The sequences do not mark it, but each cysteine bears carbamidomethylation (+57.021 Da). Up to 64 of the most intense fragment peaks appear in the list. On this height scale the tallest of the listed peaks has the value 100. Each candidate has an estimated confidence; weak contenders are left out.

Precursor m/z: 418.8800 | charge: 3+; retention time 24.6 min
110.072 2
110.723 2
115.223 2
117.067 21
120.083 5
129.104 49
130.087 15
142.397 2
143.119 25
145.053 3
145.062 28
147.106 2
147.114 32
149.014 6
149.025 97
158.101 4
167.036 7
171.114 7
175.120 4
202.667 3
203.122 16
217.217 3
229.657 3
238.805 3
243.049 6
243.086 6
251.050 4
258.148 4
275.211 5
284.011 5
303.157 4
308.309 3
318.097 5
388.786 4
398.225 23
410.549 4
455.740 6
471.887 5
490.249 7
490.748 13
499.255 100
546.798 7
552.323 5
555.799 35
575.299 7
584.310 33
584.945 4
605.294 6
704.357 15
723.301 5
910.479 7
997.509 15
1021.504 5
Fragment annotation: 117.067 a2, 129.104 y1-H2O, 130.087 y1-NH3, 143.119 int(GL-CO), 145.062 b2, 147.114 y1, 171.114 int(GL), 258.148 b3, 275.211 y2, 318.097 int(SDD), 398.225 y6^2, 455.740 y7^2, 490.249 y8-H2O^2, 490.748 y8-NH3^2, 499.255 y8^2, 546.798 y9-H2O^2, 552.323 y4, 555.799 y9^2, 575.299 y10-H2O^2, 584.310 y10^2, 910.479 y7, 997.509 y8
First choice: SGLSDDKNYKK
Est. probability: 0.90
Mass error: -5.6 ppm; Intensity explained: 65%; Protein match: BAG family molecular chaperone regulator 5 (BAG5, Q9UL15); Position in protein: 31-41; Observed mass: 1253.618 Da; Residues whose order the peaks leave open: D6-K7, N8-Y9

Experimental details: Sample: Homo sapiens. Ions fragmented via HCD.